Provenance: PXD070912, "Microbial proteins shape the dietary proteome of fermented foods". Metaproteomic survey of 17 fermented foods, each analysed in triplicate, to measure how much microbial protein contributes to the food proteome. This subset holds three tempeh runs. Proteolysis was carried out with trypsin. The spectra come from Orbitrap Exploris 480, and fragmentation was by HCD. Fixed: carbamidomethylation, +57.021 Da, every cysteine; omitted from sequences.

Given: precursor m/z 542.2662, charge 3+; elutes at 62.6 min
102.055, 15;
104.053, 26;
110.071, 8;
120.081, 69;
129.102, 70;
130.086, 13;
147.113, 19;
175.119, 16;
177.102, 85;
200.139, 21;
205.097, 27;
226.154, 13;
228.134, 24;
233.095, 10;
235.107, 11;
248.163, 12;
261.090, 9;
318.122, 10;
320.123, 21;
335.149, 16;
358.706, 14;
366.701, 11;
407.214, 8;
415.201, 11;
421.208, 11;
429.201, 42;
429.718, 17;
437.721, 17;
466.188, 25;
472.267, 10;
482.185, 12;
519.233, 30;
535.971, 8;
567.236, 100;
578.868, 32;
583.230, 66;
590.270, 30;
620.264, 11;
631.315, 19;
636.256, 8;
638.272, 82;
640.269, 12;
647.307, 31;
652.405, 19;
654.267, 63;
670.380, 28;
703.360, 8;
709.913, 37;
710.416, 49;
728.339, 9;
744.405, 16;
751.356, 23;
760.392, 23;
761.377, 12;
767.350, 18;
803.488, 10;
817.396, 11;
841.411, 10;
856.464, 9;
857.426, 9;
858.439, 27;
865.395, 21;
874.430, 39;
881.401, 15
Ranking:
* MEKELINLATM[Oxidation]CR [0.80]
* M[Oxidation]EKELINLATMCR [0.15]
Same sequence; the site is what is uncertain.
Peak annotations, assuming the first:
102.055, 15 [imm E];
104.053, 26 [imm M];
110.071, 8 [none];
120.081, 69 [none];
129.102, 70 [none];
130.086, 13 [none];
147.113, 19 [none];
175.119, 16 [y1];
177.102, 85 [none];
200.139, 21 [none];
205.097, 27 [none];
226.154, 13 [none];
228.134, 24 [none];
233.095, 10 [a2];
235.107, 11 [none];
248.163, 12 [none];
261.090, 9 [b2];
318.122, 10 [y2-17];
320.123, 21 [none];
335.149, 16 [y2];
358.706, 14 [none];
366.701, 11 [none];
407.214, 8 [none];
415.201, 11 [none];
421.208, 11 [b7-17^2];
429.201, 42 [none];
429.718, 17 [b7^2];
437.721, 17 [none];
466.188, 25 [none];
472.267, 10 [none];
482.185, 12 [y3];
519.233, 30 [y4-64];
535.971, 8 [none];
567.236, 100 [none];
578.868, 32 [none];
583.230, 66 [y4];
590.270, 30 [y5-64];
620.264, 11 [none];
631.315, 19 [b5];
636.256, 8 [y5-18];
638.272, 82 [none];
640.269, 12 [none];
647.307, 31 [none];
652.405, 19 [none];
654.267, 63 [y5];
670.380, 28 [none];
703.360, 8 [y6-64];
709.913, 37 [none];
710.416, 49 [none];
728.339, 9 [none];
744.405, 16 [b6];
751.356, 23 [none];
760.392, 23 [none];
761.377, 12 [none];
767.350, 18 [y6];
803.488, 10 [none];
817.396, 11 [y7-64];
841.411, 10 [b7-17];
856.464, 9 [none];
857.426, 9 [none];
858.439, 27 [b7];
865.395, 21 [none];
874.430, 39 [none];
881.401, 15 [y7]